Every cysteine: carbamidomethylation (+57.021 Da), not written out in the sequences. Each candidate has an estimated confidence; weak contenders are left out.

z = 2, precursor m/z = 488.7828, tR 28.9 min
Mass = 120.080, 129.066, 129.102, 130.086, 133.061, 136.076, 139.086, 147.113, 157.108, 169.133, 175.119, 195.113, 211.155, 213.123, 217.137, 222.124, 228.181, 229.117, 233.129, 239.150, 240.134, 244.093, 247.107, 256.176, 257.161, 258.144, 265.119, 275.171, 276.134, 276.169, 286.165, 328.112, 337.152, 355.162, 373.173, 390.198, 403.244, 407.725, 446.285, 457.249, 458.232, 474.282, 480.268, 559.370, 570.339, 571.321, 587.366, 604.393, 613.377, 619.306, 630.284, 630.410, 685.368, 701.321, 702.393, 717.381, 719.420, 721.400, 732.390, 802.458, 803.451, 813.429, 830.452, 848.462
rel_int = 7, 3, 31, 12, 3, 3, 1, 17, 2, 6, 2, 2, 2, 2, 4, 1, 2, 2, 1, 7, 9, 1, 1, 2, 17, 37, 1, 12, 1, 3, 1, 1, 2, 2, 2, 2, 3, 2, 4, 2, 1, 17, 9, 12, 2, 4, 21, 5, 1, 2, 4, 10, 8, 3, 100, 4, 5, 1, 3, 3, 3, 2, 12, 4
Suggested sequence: RVFALDQK (prob. 99%)
Modified residues: none; Calculated monoisotopic mass: 975.5502 Da; Precursor error: +0.9 ppm; Intensity explained: 76%; Bonds covered: 6 of 7; Residues the ladder does not order: R1-V2
Annotation: 702.393 = b6, 258.144 = y2-NH3, 129.102 = y1-H2O, 587.366 = b5, 474.282 = b4, 257.161 = y2-H2O, 147.113 = y1, 130.086 = y1-NH3, 275.171 = y2, 559.370 = a5, 830.452 = b7, 480.268 = precursor-NH3++, 685.368 = b6-NH3, 120.080 = Imm-F, 239.150 = b2-NH3, 446.285 = a4, 802.458 = a7, 403.244 = b3, 390.198 = y3, 229.117 = internal LD, 373.173 = y3-NH3, 813.429 = b7-NH3, 256.176 = b2, 570.339 = b5-NH3, 228.181 = a2, 244.093 = internal DQ

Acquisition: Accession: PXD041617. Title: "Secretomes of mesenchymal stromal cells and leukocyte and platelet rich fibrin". Sample from Homo sapiens. Experimental condition: material: L-PRF conditioned medium; extract: conditioned medium, 3 kDa ultrafiltration. The peptides come from proteins digested with trypsin. Spectra were recorded on LTQ Orbitrap Elite using HCD fragmentation.